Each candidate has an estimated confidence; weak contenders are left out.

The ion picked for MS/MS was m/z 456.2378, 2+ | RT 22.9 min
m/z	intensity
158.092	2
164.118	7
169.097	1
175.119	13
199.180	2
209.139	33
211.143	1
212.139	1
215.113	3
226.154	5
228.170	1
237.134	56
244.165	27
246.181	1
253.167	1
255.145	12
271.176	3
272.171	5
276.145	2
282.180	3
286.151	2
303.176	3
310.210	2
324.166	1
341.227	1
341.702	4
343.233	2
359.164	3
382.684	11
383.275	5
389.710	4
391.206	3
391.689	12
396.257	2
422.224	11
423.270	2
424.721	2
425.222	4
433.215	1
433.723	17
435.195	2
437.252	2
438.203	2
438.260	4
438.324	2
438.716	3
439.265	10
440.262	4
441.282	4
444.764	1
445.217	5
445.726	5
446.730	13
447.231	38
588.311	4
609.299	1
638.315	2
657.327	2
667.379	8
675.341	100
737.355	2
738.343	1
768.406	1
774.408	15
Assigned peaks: y7 (675.341), b2 (237.134), precursor-18^2 (447.231), a2 (209.139), y8 (774.408), y1 (175.119), y6 (588.311), y3 (303.176), b4-18 (435.195), y1-17 (158.092), y3-17 (286.151), b8 (737.355), y7-18 (657.327), b6 (609.299), b3 (324.166)
Likeliest peptide: HVSQ[Deamidated]GVGAR (prob. 98%)
Bond coverage: 5 of 8; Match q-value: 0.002; Neutral mass: 910.461 Da; Stretches of unproven order: Q4-V6, G7-A8

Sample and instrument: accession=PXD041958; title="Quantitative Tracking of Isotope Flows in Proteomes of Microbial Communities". The sample: organism: acid mine drainage microbial community; material: biofilm; time: time point 0; setting: laboratory bioreactor, 40 °C, aerobic. Digestion of the proteins employed trypsin. Which instrument and fragmentation? LTQ Orbitrap Velos and CID.